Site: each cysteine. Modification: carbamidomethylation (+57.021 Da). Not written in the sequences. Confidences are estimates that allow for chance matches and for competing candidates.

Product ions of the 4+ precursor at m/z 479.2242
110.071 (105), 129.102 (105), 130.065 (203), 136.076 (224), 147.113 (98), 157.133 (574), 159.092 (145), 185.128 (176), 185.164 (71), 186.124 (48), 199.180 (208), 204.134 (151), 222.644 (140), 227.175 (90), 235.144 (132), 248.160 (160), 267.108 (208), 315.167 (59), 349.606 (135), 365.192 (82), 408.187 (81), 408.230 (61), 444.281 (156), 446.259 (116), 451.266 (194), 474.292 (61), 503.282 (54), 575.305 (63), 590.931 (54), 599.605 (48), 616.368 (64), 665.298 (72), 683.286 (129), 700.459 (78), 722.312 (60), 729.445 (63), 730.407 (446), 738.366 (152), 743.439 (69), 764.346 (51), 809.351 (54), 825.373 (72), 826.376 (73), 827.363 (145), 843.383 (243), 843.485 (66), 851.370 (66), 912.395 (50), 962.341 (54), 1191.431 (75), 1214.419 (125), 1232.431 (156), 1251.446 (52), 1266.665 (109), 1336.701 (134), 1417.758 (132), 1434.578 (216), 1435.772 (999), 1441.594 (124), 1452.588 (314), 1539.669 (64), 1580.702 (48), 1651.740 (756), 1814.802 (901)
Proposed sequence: VYACEVTHQGLSSPVTK and a calcium ion in place of two protons (+37.947 Da), position not fixed by the fragments, uncertain, 40%; else anything else, uncertain, 60%
What each peak is: 110.071 -> imm(H), 129.102 -> y1-H2O, 136.076 -> imm(Y), 147.113 -> y1, 222.644 -> y4++, 235.144 -> a2, 248.160 -> y2, 444.281 -> y4, 683.286 -> b12-H2O++, 826.376 -> y15++, 1452.588 -> b13-H2O, 1580.702 -> y14, 1651.740 -> y15, 1814.802 -> y16

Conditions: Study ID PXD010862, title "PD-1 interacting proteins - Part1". The material is from Mus musculus. Short-term expanded CD4+ T cells were lysed in n-dodecyl-β-maltoside buffer. Affinity purification was on Strep-Tactin beads with D-biotin elution, then tryptic digestion. Analysis was on an Orbitrap Fusion Lumos using DDA HCD for the spectral library and SWATH-MS for quantification. Sample conditions: material: CD4+ effector T cells; extract: Strep-Tactin affinity purification of PD-1 complexes. The peptides result from digestion with trypsin. Instrument | Orbitrap Fusion Lumos. Note that fragments of known charge are reported as if singly charged.